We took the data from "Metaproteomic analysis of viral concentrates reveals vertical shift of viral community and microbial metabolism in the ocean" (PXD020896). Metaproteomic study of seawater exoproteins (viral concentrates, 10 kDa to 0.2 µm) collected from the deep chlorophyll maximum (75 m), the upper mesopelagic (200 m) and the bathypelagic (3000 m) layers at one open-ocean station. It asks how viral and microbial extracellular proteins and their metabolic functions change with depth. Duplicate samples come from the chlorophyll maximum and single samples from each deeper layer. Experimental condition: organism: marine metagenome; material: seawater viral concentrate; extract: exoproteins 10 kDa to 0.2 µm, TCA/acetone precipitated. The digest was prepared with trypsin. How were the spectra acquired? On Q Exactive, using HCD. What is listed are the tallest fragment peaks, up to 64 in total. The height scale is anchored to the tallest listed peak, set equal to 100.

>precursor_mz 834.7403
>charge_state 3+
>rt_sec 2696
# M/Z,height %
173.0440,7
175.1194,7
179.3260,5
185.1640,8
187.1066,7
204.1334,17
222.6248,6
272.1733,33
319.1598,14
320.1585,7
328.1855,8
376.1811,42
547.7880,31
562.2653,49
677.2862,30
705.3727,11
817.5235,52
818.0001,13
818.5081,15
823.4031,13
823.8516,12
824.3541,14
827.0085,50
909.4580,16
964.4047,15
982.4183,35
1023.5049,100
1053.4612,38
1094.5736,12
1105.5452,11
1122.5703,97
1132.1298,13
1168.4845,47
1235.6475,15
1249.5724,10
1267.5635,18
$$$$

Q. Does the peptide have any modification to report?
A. Modified: yes (deamidation on N23).

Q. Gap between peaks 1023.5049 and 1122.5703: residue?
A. The interval measures 99.0654 and matches valine (V), residue mass 99.0684.

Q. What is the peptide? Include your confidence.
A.
* WIGGHGTSIGGVIVDAGTFDWGN[Deamidated]GK (confidence 98%)

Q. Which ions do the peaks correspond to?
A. 1023.5049 b11, 1122.5703 b12, 562.2653 y5, 1168.4845 y11, 376.1811 y4, 1053.4612 y10, 982.4183 y9, 272.1733 a2, 677.2862 y6, 1267.5635 y12, 204.1334 y2, 909.4580 b9, 1235.6475 b13, 964.4047 y9-18, 824.3541 y7, 319.1598 y3, 1094.5736 a12, 328.1855 internal IVD, 187.1066 y2-17

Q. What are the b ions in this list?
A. b9, b11, b12 and b13.

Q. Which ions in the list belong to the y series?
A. y2, y3, y4, y5, y6, y7, y9, y10, y11 and y12.

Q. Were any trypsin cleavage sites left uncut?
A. None were missed.